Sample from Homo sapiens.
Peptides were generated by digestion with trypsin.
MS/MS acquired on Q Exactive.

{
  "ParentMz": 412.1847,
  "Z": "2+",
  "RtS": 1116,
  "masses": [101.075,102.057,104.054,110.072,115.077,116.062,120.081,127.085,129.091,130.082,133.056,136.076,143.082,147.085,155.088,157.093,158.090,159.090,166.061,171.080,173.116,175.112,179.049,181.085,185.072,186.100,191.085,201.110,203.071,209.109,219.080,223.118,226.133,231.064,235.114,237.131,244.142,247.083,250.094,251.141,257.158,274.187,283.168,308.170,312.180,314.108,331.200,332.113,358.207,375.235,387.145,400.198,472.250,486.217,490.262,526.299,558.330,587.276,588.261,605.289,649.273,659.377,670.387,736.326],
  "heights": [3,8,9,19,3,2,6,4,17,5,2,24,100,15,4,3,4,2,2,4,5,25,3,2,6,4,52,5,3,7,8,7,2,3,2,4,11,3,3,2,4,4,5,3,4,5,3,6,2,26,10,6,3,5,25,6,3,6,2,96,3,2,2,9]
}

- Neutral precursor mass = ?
  822.355 Da [(m/z − 1.00728) × 2].

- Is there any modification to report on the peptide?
  No.

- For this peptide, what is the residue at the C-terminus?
  It is arginine (R).

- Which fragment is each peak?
  274.187 [y2 +VR] | 375.235 [y3 +T] | 490.262 [y4 +D] | 605.289 [y5 +D] | 736.326 [y6 +M] | 219.080 [b2 +SM] | 158.090 [y1-NH3] | 257.158 [y2-NH3] | 358.207 [y3-NH3] | 472.250 [y4-H2O] | 587.276 [y5-H2O] | 588.261 [y5-NH3] | 191.085 [a2] | 104.054 [Imm-M]

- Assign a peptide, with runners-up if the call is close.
  SMDDTVR, 99%

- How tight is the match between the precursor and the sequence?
  Theoretical m/z = 412.1844, thus error = +0.8 ppm.

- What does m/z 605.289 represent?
  For m/z 605.289, the assignment is y5: the last 5 residues (DDTVR), charge 1+.

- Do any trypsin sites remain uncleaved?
  Missed cleavages: none.